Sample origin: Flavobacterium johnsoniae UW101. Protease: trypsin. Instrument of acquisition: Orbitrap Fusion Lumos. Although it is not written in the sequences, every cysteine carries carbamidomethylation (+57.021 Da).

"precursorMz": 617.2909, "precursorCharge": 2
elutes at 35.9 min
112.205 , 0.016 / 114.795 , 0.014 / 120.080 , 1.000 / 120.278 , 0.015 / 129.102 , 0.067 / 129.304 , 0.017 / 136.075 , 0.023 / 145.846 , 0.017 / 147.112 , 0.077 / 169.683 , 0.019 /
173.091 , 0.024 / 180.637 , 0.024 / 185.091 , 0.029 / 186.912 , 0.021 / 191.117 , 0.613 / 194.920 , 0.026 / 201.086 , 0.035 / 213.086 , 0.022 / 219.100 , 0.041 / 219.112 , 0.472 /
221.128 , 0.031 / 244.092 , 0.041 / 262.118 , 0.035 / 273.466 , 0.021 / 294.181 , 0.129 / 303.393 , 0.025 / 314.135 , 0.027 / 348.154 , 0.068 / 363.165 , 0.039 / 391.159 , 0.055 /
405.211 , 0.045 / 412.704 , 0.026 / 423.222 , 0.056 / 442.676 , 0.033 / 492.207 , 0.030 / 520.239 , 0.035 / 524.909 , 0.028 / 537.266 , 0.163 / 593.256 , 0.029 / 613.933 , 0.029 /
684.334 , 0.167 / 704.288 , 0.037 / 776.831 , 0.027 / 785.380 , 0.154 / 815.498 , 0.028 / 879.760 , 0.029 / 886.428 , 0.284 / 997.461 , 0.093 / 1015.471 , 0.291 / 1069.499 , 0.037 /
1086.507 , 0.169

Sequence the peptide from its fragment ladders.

The precursor m/z of 617.2909 at charge 2+ translates to a neutral mass of 1232.567 Da.

y-ion ladder, read starting at the C-terminus, from H2O plus a proton (19.018):
y1 147.112: +128.094 = K
y2 294.181: +147.069 = F
y3 423.222: +129.041 = E
y4 537.266: +114.044 = N
y5 684.334: +147.068 = F
y6 785.380: +101.046 = T
y7 886.428: +101.048 = T
y8 1015.471: +129.043 = E
y9 1086.507: +71.036 = A
From the last y ion to the intact peptide (MH+): 147.07 = F

b fragments, read from the N-terminus, starting with one proton (1.007):
b2 219.112: +218.105 = perhaps A + F (order unknown)
b3 348.154: +129.042 = E

The peptide in the match is FAETTFNEFK, at 1232.571 Da by calculation.

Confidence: almost certain
Annotated peaks: imm. F 120.080 | y1-H2O 129.102 | y1 147.112 | internal-AE-CO 173.091 | a2 191.117 | internal-AE 201.086 | b2 219.112 | internal-NE 244.092 | internal-FN 262.118 | y2 294.181 | b3 348.154 | internal-TFN 363.165 | internal-FNE 391.159 | y3-H2O 405.211 | y3 423.222 | internal-TFNE 492.207 | y4-NH3 520.239 | y4 537.266 | y5 684.334 | y6 785.380 | y7 886.428 | y8-H2O 997.461 | y8 1015.471 | y9 1086.507